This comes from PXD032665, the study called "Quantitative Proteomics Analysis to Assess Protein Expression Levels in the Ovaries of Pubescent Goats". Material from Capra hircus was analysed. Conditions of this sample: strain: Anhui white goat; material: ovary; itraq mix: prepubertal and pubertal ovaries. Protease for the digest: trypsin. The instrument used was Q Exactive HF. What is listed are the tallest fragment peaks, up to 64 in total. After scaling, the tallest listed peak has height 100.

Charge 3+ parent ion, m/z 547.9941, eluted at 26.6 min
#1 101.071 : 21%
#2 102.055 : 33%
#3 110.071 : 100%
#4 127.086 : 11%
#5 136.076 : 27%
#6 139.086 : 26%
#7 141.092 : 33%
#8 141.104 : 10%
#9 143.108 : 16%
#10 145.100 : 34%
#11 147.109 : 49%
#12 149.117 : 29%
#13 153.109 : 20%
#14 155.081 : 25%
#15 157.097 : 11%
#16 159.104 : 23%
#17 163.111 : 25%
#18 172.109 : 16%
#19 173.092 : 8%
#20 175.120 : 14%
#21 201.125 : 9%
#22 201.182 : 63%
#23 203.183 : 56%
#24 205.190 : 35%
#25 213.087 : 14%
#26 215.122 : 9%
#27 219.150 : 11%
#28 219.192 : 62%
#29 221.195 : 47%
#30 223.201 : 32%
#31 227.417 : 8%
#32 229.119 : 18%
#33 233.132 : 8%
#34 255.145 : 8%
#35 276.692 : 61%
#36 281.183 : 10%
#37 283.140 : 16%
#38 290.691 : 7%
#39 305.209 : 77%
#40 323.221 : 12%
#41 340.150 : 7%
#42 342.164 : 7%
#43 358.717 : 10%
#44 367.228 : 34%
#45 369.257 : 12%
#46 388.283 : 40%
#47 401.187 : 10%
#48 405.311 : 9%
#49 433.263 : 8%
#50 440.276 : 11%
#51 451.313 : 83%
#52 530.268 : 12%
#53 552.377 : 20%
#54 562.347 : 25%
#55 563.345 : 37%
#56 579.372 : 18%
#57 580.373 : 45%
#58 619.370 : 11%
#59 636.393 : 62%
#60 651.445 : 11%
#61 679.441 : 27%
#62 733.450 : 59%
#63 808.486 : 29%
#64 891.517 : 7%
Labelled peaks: [(451.313, "y1"), (579.372, "y2"), (636.393, "y3"), (733.450, "y4"), (367.228, "y4++"), (580.373, "b2"), (290.691, "b2++"), (679.441, "b3"), (808.486, "b4"), (562.347, "y2-NH3"), (619.370, "y3-NH3"), (358.717, "y4-NH3++"), (563.345, "b2-NH3"), (891.517, "b5-H2O"), (405.311, "a1"), (552.377, "a2"), (651.445, "a3"), (283.140, "internal PGQ"), (101.071, "immonium Q"), (102.055, "immonium E"), (305.209, "intact tag")]
Leading candidate: K(+304.21)FVETPGQK(+304.21) (confidence 85%) or (+304.21)-KFVETPGQK(+304.21) (confidence 10%)
Same sequence; the site is what is uncertain.
Modified residues: an iTRAQ 8-plex tag on K1 and an iTRAQ 8-plex tag on K9; Formula: C61[13C]14H124N18[15N]2O20; Calculated monoisotopic mass: 1640.9711 Da; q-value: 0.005; Measured neutral mass: 1640.960 Da; Order not shown by the fragments: K1-F2